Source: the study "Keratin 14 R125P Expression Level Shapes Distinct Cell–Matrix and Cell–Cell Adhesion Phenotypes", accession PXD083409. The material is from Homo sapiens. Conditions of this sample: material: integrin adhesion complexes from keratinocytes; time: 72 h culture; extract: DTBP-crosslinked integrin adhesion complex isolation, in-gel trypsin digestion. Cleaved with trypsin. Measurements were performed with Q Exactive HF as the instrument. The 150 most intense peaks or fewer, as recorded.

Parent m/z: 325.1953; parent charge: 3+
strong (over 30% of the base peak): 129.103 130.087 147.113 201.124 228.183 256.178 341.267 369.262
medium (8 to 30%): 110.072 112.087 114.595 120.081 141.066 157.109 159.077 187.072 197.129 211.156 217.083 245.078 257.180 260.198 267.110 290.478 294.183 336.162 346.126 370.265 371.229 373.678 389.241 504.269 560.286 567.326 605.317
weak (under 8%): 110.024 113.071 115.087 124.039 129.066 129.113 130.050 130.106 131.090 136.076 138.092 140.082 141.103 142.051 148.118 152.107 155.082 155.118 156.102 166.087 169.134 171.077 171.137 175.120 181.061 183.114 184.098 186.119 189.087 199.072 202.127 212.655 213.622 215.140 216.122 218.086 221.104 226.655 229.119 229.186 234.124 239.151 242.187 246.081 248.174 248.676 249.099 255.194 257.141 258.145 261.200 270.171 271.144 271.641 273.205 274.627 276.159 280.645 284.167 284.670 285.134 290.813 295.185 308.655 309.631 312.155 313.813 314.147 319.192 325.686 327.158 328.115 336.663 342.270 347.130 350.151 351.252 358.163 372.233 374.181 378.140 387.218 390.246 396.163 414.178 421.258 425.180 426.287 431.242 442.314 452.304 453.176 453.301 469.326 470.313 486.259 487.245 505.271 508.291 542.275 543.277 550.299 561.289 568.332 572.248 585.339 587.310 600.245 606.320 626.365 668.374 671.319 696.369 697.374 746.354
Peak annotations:
y1	147.113
y2	260.198
y3	389.241
y4	504.269
y5	605.317
b2	256.178
b3	369.262
b4	470.313
b5	585.339
y1-H2O	129.103
y1-NH3	130.087
y2-H2O	242.187
y3-H2O	371.229
y3-H2O++	186.119
y4-H2O	486.259
y4-NH3	487.245
y5-H2O	587.310
b2-NH3	239.151
b2-NH3++	120.081
b3-H2O	351.252
b4-H2O	452.304
b4-H2O++	226.655
b5-H2O	567.326
b5-H2O++	284.167
b6-H2O	696.369
a1	129.113
a2	228.183
a3	341.267
a4	442.314
p-H2O+++	319.192
internal TD-CO	189.087
internal LT-H2O	197.129
internal TD-H2O	199.072
internal LT	215.140
internal TD	217.083
internal DE	245.078
internal TDE-H2O	328.115
internal TDE	346.126
internal DEL	358.163
immonium R-NH3	112.087
y1-NH3 iso1	131.090
y1 iso1	148.118
internal TD iso1	218.086
a2 iso1	229.186
internal DE iso1	246.081
b2 iso1	257.180
y2 iso1	261.200
b5-H2O++ iso1	284.670
a3 iso1	342.270
internal TDE iso1	347.130
b3 iso1	370.265
y3-H2O iso1	372.233
y3 iso1	390.246
y4 iso1	505.271
b5-H2O iso1	568.332
y5 iso1	606.320
b6-H2O iso1	697.374
Candidates:
  RVLTDELK - 99%
Mods: none | Chemical formula: C42H76N12O14 | Calculated mass: 972.5604 Da | Matched intensity: 60% | Bond coverage: 6 of 7 | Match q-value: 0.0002 | Protein: Transforming growth factor-beta-induced protein ig-h3 (TGFBI, Q15582) | Organism: Homo sapiens | Measured neutral mass: 972.564 Da | Residues whose order the peaks leave open: R1-V2